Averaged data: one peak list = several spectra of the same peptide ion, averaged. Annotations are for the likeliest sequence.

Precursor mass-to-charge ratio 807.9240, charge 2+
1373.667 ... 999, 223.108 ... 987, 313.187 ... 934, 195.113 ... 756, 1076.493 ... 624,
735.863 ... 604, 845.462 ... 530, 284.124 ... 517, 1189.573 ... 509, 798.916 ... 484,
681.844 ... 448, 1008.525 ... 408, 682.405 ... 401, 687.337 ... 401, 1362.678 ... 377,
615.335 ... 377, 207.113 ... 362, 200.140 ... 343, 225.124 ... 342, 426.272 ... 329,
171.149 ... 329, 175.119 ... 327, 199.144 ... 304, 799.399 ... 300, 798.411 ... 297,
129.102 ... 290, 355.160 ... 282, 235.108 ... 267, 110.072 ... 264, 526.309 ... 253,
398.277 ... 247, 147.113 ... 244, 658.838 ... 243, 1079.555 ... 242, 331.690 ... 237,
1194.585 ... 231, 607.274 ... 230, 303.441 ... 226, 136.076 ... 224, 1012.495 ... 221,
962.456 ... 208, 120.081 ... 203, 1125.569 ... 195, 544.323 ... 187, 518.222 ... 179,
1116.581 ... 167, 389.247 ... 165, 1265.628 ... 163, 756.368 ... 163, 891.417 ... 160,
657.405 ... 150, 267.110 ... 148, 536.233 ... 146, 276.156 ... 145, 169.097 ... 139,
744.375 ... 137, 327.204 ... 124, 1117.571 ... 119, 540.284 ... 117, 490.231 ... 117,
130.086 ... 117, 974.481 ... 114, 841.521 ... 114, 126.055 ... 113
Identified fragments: 129.10 [y1-H2O] | 130.09 [y1-NH3] | 147.11 [y1] | 171.15 [a2] | 199.14 [b2] | 276.16 [y2] | 313.19 [b3] | 327.20 [int(VNI)] | 398.28 [a4] | 426.27 [b4] | 615.34 [y5] | 744.38 [y6] | 798.92 [parent-H2O²⁺] | 891.42 [y7] | 962.46 [y8] | 1012.50 [y9-CH4SO] | 1076.49 [y9] | 1079.56 [b10-H2O] | 1125.57 [y10-CH4SO] | 1189.57 [y10]
ID: VVNIINAM(ox)EPEIEK - secure
Intensity explained: 32% | Cleavages seen: 10 of 13 | Stretches of unproven order: P10-I12

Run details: Biological source: Escherichia coli. Peptides were fragmented with HCD.